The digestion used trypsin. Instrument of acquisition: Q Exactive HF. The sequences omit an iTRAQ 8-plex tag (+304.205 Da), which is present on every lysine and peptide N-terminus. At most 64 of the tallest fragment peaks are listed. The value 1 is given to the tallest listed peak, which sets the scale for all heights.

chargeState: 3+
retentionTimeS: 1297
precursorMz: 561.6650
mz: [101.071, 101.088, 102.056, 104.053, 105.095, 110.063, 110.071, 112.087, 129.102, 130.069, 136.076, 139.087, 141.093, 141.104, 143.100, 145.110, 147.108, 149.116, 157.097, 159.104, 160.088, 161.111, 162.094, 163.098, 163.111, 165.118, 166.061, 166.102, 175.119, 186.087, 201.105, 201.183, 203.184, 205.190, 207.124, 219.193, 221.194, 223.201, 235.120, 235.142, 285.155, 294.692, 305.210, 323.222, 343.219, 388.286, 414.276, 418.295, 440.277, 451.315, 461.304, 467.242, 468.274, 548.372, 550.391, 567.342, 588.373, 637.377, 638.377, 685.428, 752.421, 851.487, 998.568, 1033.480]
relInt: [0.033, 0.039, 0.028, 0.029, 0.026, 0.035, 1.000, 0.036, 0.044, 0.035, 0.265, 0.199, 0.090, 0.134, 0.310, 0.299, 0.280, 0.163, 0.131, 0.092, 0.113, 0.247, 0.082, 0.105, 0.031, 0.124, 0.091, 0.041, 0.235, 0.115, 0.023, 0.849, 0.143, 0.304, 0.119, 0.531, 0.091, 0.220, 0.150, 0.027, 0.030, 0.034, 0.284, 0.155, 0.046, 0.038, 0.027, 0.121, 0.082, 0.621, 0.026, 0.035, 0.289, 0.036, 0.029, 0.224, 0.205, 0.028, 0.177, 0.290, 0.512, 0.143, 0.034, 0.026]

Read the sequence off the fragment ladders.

With a charge of 3+, the precursor at m/z 561.6650 amounts to 1681.973 Da as a neutral molecule.

The y ladder begins at 19.018 (water plus a proton) and is read from the C-terminus:
y1 451.315: +432.297 = K(+304.21)
y2 588.373: +137.058 = H
y3 685.428: +97.055 = P
Step from the last y ion to MH+: 997.55 = a gap, left open

b series, N-terminal end first, starting from the mass of a proton (1.007):
b1 468.274: +467.267 = Y with the terminal +304.21
b2 567.342: +99.068 = V
b3 638.377: +71.035 = A
b4 752.421: +114.044 = N
b5 851.487: +99.066 = V
b6 998.568: +147.081 = F
From: last b ion; to: whole peptide (MH+ - H2O); difference: 666.40 = a gap, left open

The matching peptide is YVANVFPHK; 1681.977 Da is its calculated mass.

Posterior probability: 99%
What each peak is: 110.071 is H immonium | 136.076 is Y immonium | 285.155 is internal VAN | 294.692 is y2^2 | 305.210 is tag ion | 343.219 is y3^2 | 440.277 is a1 | 451.315 is y1 | 468.274 is b1 | 567.342 is b2 | 588.373 is y2 | 638.377 is b3 | 685.428 is y3 | 752.421 is b4 | 851.487 is b5 | 998.568 is b6